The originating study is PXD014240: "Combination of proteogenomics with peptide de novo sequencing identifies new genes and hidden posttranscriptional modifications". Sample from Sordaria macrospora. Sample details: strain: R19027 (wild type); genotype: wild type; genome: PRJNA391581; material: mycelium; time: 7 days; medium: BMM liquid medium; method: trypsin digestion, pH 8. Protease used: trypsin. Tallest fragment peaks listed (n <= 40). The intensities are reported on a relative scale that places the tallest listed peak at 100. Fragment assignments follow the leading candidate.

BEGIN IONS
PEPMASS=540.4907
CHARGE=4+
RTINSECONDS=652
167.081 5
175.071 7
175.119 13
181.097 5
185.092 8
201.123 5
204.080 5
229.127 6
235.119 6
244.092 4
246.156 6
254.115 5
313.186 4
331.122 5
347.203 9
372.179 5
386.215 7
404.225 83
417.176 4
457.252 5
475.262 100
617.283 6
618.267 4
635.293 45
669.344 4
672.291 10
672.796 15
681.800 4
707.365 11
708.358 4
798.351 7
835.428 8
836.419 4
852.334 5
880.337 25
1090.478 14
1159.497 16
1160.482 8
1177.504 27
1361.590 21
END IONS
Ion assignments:
175.119,y1 +R
246.156,y2 +A
347.203,y3 +T
404.225,y4 +G
475.262,y5 +A
635.293,y6 +C[+57.0215]
798.351,y7 +Y
175.071,b2 +SS
880.337,b8
1090.478,b10 +PL
1177.504,b11 +S
1361.590,b13 +PS
229.127,y2-NH3
386.215,y4-H2O
457.252,y5-H2O
617.283,y6-H2O
618.267,y6-NH3
244.092,b3-H2O
331.122,b4-H2O
1159.497,b11-H2O
672.291,b13-H2O(2+)
167.081,int. SP-H2O
185.092,int. SP
201.123,int. LS
235.119,int. PH
372.179,int. PHH
669.344,int. PHHPLS
672.796,b13-H2O(2+) 13C
Call: SSSSC[+57.0215]PHHPLSPSYC[+57.0215]AGTAR (99%)
Formula: C88H135N29O31S2
Calculated monoisotopic mass: 2157.9320 Da
Explained intensity: 87%
Cleavages seen: 11 of 19
From protein: TNT domain-containing protein (SMACR_01206, A0A8S8ZUK3)
Residues: 44-63
Protein's organism: Sordaria macrospora
Measured neutral mass: 2157.934 Da